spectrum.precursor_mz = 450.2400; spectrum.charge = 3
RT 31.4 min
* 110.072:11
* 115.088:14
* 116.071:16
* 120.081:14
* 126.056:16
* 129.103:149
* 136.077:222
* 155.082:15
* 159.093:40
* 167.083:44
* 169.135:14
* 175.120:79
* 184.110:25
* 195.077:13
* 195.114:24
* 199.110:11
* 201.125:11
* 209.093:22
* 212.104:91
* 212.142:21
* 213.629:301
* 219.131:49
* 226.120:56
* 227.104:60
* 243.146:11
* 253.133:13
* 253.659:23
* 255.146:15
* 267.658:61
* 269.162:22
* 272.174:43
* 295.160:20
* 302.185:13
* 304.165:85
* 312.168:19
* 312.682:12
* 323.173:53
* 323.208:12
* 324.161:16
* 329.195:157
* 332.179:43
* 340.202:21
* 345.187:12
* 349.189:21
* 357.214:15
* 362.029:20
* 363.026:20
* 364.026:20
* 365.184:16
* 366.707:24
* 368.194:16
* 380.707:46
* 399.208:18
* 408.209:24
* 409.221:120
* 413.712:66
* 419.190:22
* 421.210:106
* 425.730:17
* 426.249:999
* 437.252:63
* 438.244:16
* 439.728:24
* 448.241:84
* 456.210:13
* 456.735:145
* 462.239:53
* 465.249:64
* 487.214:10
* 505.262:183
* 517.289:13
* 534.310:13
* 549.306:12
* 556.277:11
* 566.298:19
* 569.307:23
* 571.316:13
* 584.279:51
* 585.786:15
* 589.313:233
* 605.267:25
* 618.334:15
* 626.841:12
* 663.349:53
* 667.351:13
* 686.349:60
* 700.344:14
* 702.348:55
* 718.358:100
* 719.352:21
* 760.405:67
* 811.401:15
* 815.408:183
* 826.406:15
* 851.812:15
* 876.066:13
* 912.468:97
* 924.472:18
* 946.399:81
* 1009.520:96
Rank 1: PNKPPPEYPGPR
ID confidence: almost certain, 99%
PTMs: none
Theoretical neutral mass: 1347.6935 Da
Mass error: +3.4 ppm
Share of listed intensity explained: 71%
Protein: Tyrosine-protein phosphatase non-receptor type 14 (PTPN14, Q15678)
Fragment annotation: {"imm(Y)": 136.077, "internal-PG": 155.082, "y1": 175.120, "a2": 184.110, "b2-NH3": 195.077, "internal-PP": 195.114, "internal-PE-CO": 199.110, "internal-PE-H2O": 209.093, "b2": 212.104, "y4 2+": 213.629, "b4 2+": 219.131, "internal-PE": 227.104, "internal-NK": 243.146, "y2-NH3": 255.146, "b5 2+": 267.658, "y2": 272.174, "y5 2+": 295.160, "y3-NH3": 312.168, "b3-NH3": 323.173, "internal-KPP": 323.208, "y3": 329.195, "b3": 340.202, "b7 2+": 380.707, "y7-H2O 2+": 399.208, "y7 2+": 408.209, "y4-NH3": 409.221, "internal-PPPE": 421.210, "y4": 426.249, "b4": 437.252, "y8 2+": 456.735, "b8 2+": 462.239, "y9 2+": 505.262, "b5": 534.310, "y10 2+": 569.307, "internal-PPPEY": 584.279, "y5": 589.313, "y6-H2O": 700.344, "y6": 718.358, "b7": 760.405, "y7": 815.408, "y8": 912.468, "y9": 1009.520}

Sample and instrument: Sampled organism(s): Homo sapiens. The technique used to fragment the peptides was HCD.